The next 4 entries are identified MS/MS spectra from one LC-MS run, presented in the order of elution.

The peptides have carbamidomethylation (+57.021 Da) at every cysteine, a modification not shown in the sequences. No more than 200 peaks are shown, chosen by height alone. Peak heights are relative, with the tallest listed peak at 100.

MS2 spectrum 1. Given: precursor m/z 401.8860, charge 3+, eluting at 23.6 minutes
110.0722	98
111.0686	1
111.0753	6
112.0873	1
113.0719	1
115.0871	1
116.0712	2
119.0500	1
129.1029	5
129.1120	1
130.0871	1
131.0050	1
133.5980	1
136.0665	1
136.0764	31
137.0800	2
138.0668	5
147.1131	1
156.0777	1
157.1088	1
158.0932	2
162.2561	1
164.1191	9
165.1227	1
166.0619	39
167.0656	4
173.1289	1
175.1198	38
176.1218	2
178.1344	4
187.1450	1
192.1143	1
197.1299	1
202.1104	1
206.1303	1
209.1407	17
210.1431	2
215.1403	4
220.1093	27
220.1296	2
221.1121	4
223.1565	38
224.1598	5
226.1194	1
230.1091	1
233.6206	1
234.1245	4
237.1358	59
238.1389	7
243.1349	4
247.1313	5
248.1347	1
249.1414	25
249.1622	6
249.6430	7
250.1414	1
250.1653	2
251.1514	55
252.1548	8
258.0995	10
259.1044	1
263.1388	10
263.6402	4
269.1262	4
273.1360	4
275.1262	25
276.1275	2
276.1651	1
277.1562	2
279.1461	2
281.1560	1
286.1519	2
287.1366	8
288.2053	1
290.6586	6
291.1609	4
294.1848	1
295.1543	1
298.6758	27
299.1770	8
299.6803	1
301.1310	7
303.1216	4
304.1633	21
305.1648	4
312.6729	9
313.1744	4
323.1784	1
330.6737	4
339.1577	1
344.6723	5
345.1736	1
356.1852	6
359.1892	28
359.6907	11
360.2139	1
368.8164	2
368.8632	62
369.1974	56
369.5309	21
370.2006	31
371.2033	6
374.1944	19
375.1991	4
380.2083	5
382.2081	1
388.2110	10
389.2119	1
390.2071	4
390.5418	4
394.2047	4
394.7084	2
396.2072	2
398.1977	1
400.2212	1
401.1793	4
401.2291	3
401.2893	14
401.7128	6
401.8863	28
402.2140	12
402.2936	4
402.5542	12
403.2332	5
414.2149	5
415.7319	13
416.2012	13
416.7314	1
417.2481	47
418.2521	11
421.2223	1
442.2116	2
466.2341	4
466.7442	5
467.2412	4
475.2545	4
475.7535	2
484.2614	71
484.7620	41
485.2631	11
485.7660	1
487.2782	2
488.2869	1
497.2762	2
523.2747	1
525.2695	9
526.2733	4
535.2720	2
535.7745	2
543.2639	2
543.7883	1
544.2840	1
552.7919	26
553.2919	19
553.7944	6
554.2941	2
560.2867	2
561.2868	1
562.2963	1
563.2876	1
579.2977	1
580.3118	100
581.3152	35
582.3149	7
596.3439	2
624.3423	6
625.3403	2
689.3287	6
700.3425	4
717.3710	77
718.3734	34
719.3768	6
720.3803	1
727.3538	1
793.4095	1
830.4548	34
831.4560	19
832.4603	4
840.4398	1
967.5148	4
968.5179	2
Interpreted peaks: 175.1198 y1 +R, 304.1633 y2 +E, 417.2481 y3 +I, 580.3118 y4 +Y, 290.6586 y4++, 717.3710 y5 +H, 359.1892 y5++, 830.4548 y6 +L, 415.7319 y6++, 967.5148 y7 +H, 484.2614 y7++, 323.1784 y7+++, 552.7919 y8++ +H, 368.8632 y8+++, 237.1358 b2 +VH, 374.1944 b3 +H, 487.2782 b4 +L, 624.3423 b5 +H, 312.6729 b5++, 394.2047 b6++ +Y, 157.1088 y1-H2O, 158.0932 y1-NH3, 286.1519 y2-H2O, 287.1366 y2-NH3, 400.2212 y3-NH3, 563.2876 y4-NH3, 700.3425 y5-NH3, 475.2545 y7-H2O++, 543.7883 y8-H2O++, 356.1852 b3-H2O, 209.1407 a2, 596.3439 a5, 396.2072 prec-NH3+++, 401.8863 prec+++, 215.1403 internal IE-CO, 223.1565 internal HL-CO, 243.1349 internal IE, 247.1313 internal HH-CO, 249.1622 internal YI-CO, 251.1514 internal HL, 273.1360 internal HY-CO, 275.1262 internal HH, 277.1562 internal YI, 301.1310 internal HY, 388.2110 internal HHL, 414.2149 internal LHY, 525.2695 internal HHLH, 110.0722 immonium H, 112.0873 immonium R-NH3, 136.0764 immonium Y, 111.0753 immonium H isotope, 137.0800 immonium Y isotope, 176.1218 y1 isotope, 210.1431 a2 isotope, 224.1598 internal HL-CO isotope, 238.1389 b2 isotope, 248.1347 internal HH-CO isotope, 250.1653 internal YI-CO isotope, 252.1548 internal HL isotope, 276.1275 internal HH isotope, 291.1609 y4++ isotope, 305.1648 y2 isotope, 313.1744 b5++ isotope, 359.6907 y5++ isotope, 369.1974 y8+++ isotope, 369.5309 y8+++ 2nd isotope, 375.1991 b3 isotope, 389.2119 internal HHL isotope, 394.7084 b6++ isotope, 418.2521 y3 isotope, 475.7535 y7-H2O++ isotope, 484.7620 y7++ isotope, 485.2631 y7++ 2nd isotope, 485.7660 y7++ 3rd isotope, 526.2733 internal HHLH isotope, 553.2919 y8++ isotope, 553.7944 y8++ 2nd isotope, 554.2941 y8++ 3rd isotope, 581.3152 y4 isotope, 582.3149 y4 2nd isotope, 625.3403 b5 isotope, 718.3734 y5 isotope, 719.3768 y5 2nd isotope, 720.3803 y5 3rd isotope, 831.4560 y6 isotope, 832.4603 y6 2nd isotope, 968.5179 y7 isotope
Match: VHHLHYIER
Confidence: high
Other possibilities: -
Formula: C55H82N18O13
Mass error: +4.4 ppm
Share of listed intensity explained: 77%

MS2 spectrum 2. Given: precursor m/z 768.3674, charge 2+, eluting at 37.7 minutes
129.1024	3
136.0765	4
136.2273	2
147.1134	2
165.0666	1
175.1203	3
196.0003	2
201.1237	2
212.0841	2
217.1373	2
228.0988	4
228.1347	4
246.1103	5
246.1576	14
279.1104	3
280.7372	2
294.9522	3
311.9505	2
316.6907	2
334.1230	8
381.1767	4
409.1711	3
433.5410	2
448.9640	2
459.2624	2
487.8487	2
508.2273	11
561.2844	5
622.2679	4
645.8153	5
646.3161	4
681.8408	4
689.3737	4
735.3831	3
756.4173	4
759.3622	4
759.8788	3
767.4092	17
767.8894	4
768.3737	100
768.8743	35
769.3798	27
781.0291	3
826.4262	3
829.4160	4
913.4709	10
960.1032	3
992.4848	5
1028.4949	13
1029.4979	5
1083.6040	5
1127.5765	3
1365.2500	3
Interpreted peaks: 175.1203 y1 +R, 246.1576 y2 +A, 561.2844 y4 +WE, 689.3737 y5 +K, 826.4262 y6 +H, 913.4709 y7 +S, 1028.4949 y8 +D, 1127.5765 y9 +V, 645.8153 y10++ +Y, 246.1103 b3 +SSA, 409.1711 b4 +Y, 228.0988 b3-H2O, 381.1767 a4, 759.3622 prec-H2O++, 768.3737 prec++, 136.0765 immonium Y, 646.3161 y10++ isotope, 768.8743 prec++ isotope, 769.3798 prec++ 2nd isotope, 1029.4979 y8 isotope
Match: SSAYVDSHKWEAR
Confidence: high
Other possibilities: -
Formula: C67H98N20O22
Mass error: +2.5 ppm
Share of listed intensity explained: 68%

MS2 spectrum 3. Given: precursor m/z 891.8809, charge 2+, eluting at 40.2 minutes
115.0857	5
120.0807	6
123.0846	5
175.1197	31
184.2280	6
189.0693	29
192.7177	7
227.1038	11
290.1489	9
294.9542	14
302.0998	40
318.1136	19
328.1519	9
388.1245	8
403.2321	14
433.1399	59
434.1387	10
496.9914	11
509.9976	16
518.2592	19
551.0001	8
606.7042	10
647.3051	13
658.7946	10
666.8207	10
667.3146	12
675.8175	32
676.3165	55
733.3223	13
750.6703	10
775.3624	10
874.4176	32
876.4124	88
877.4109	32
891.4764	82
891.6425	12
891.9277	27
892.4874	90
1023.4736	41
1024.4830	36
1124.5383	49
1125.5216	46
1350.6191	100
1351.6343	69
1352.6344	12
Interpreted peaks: 175.1197 y1 +R, 290.1489 y2 +D, 403.2321 y3 +I, 518.2592 y4 +D, 647.3051 y5 +E, 775.3624 y6 +Q, 876.4124 y7 +T, 1023.4736 y8 +F, 1124.5383 y9 +T, 1350.6191 y11 +PE, 675.8175 y11++, 733.3223 y12++ +D, 189.0693 b2 +MG, 318.1136 b3 +E, 433.1399 b4 +D, 666.8207 y11-H2O++, 667.3146 y11-NH3++, 227.1038 internal PE, 302.0998 internal GED, 328.1519 internal PET, 120.0807 immonium F, 877.4109 y7 isotope, 1024.4830 y8 isotope, 1351.6343 y11 isotope, 1352.6344 y11 2nd isotope
Match: MGEDPETFTQEDIDR
Confidence: high
Other possibilities: -
Formula: C73H111N19O31S
Mass error: +3.3 ppm
Share of listed intensity explained: 62%

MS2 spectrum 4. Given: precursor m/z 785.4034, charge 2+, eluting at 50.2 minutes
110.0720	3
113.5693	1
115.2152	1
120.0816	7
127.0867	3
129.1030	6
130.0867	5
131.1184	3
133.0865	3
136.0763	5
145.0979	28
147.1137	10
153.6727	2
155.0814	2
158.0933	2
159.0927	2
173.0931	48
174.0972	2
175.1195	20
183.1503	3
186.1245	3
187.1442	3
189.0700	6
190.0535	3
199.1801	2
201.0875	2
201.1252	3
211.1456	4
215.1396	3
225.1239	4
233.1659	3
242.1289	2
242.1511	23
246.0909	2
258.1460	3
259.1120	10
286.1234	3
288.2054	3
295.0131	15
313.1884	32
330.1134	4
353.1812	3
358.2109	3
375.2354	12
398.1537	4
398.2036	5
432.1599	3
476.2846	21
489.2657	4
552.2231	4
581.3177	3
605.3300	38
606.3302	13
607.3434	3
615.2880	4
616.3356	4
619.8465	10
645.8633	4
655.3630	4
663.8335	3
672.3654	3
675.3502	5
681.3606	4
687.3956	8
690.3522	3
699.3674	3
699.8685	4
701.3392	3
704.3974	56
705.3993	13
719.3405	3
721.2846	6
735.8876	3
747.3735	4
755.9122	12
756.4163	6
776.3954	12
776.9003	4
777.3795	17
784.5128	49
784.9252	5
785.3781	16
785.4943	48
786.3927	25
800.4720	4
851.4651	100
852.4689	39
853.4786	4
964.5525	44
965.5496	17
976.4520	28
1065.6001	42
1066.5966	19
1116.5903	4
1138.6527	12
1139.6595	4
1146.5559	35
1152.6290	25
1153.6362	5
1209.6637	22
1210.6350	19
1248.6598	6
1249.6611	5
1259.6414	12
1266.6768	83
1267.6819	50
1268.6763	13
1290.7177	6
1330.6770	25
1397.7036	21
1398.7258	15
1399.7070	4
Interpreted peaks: 175.1195 y1 +R, 288.2054 y2 +L, 375.2354 y3 +S, 476.2846 y4 +T, 605.3300 y5 +E, 704.3974 y6 +V, 851.4651 y7 +F, 964.5525 y8 +L, 1065.6001 y9 +T, 1152.6290 y10 +S, 1209.6637 y11 +G, 1266.6768 y12 +G, 1397.7036 y13 +M, 699.3674 y13++, 173.0931 b2 +TA, 719.3405 b8, 158.0933 y1-NH3, 358.2109 y3-NH3, 1248.6598 y12-H2O, 690.3522 y13-H2O++, 155.0814 b2-H2O, 286.1234 b3-H2O, 701.3392 b8-H2O, 145.0979 a2, 776.3954 prec-H2O++, 187.1442 internal TL-CO, 189.0700 internal MG, 201.1252 internal SL, 215.1396 internal TL, 246.0909 internal MGG, 120.0816 immonium F, 174.0972 b2 isotope, 606.3302 y5 isotope, 699.8685 y13++ isotope, 705.3993 y6 isotope, 776.9003 prec-H2O++ isotope, 852.4689 y7 isotope, 853.4786 y7 2nd isotope, 965.5496 y8 isotope, 1066.5966 y9 isotope, 1153.6362 y10 isotope, 1249.6611 y12-H2O isotope, 1267.6819 y12 isotope, 1268.6763 y12 2nd isotope
Match: TAMGGSTLFVETSLR
Confidence: high
Other possibilities: -
Formula: C67H112N18O23S
Mass error: +3.4 ppm
Share of listed intensity explained: 58%

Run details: organism=Homo sapiens. Method used for fragmentation: HCD.